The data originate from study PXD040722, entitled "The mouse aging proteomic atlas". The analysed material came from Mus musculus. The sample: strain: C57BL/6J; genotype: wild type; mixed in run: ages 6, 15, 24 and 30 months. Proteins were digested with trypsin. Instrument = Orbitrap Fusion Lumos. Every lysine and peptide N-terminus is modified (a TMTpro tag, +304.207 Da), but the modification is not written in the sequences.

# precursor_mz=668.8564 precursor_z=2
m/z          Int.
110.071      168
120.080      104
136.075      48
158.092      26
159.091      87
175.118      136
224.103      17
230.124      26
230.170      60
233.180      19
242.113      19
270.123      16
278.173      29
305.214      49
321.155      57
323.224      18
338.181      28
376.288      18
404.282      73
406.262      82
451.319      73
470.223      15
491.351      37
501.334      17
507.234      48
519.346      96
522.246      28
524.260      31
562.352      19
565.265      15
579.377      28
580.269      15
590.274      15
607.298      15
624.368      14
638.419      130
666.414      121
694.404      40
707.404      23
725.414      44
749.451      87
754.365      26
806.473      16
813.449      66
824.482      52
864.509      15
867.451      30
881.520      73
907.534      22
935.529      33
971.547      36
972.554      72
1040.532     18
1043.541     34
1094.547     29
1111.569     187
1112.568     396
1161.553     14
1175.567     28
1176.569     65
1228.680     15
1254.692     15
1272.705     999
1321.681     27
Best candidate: TIFM[Oxidation]WYR, 0.99
Elemental formula: C58[13C]7H94N12[15N]2O14S; Error: +0.9 ppm; Matched intensity: 32%; Cleavages seen: 6 of 6; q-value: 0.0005; Order taken from the database: none
Explained peaks:
- y1, 175.118
- y2, 338.181
- y3, 524.260
- b1, 406.262
- b2, 519.346
- b3, 666.414
- b4, 813.449
- y1-NH3, 158.092
- y2-NH3, 321.155
- y3-NH3, 507.234
- y4-CH4SO, 607.298
- y5-CH4SO, 754.365
- y6-CH4SO, 867.451
- b2-H2O, 501.334
- b4-CH4SO, 749.451
- b5-CH4SO, 935.529
- a2, 491.351
- a3, 638.419
- immonium F, 120.080
- immonium Y, 136.075
- immonium W, 159.091
- cleaved tag, 305.214